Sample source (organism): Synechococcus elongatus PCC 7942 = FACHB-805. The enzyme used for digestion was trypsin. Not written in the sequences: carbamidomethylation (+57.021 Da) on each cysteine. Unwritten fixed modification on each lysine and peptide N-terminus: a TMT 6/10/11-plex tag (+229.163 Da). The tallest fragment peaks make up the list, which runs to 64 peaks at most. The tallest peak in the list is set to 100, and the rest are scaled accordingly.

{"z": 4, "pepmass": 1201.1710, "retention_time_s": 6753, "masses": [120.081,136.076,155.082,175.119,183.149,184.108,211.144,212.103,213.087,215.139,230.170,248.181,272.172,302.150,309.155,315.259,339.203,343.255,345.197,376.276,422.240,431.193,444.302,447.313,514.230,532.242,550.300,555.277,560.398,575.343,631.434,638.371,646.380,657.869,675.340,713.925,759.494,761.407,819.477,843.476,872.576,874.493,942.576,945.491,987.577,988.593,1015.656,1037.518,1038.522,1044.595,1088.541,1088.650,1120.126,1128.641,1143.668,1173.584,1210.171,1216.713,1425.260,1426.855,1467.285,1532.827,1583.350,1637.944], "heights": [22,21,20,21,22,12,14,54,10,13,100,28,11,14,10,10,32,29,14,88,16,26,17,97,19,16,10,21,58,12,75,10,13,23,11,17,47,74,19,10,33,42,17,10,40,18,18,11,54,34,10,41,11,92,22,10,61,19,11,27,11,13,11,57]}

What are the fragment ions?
[(120.081, "F immonium"), (136.076, "Y immonium"), (155.082, "PG internal"), (183.149, "PL-CO internal"), (184.108, "PN-CO internal"), (211.144, "PL internal"), (212.103, "PN internal"), (215.139, "TL internal"), (230.170, "cleaved tag"), (302.150, "PGF internal"), (309.155, "PNP internal"), (315.259, "a1"), (339.203, "PLQ internal"), (343.255, "b1"), (376.276, "y1"), (422.240, "PNPL internal"), (431.193, "MADL internal"), (444.302, "b2"), (447.313, "y2"), (532.242, "PGFET internal"), (550.300, "PNPLQ internal"), (555.277, "PLQTD internal"), (560.398, "y3"), (575.343, "b3"), (631.434, "y4"), (646.380, "b4"), (713.925, "y11++"), (759.494, "y5"), (761.407, "b5"), (819.477, "y13++"), (872.576, "y6"), (874.493, "b6"), (942.576, "b14++"), (987.577, "b7"), (1044.595, "b8"), (1088.650, "y8"), (1120.126, "b17-NH3++"), (1128.641, "b17++"), (1143.668, "b9"), (1210.171, "b18++"), (1216.713, "y9"), (1425.260, "b22++"), (1426.855, "y11"), (1467.285, "b23-NH3++"), (1637.944, "y13")]

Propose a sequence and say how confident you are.
LTMADLLGVNGVLKQEDYPGFETLTPNPLQTDLQAIAK, high

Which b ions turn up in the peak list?
b1, b2, b3, b4, b5, b6, b7, b8, b9, b14, b17, b18 and b22.

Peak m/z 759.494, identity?
The peak at m/z 759.494 is the ion y5, which here means the last 5 residues (QAIAK), charge 1+.

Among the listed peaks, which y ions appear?
y1, y2, y3, y4, y5, y6, y8, y9, y11 and y13.

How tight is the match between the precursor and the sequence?
With a calculated m/z of 1201.1631, the error comes to +6.6 ppm.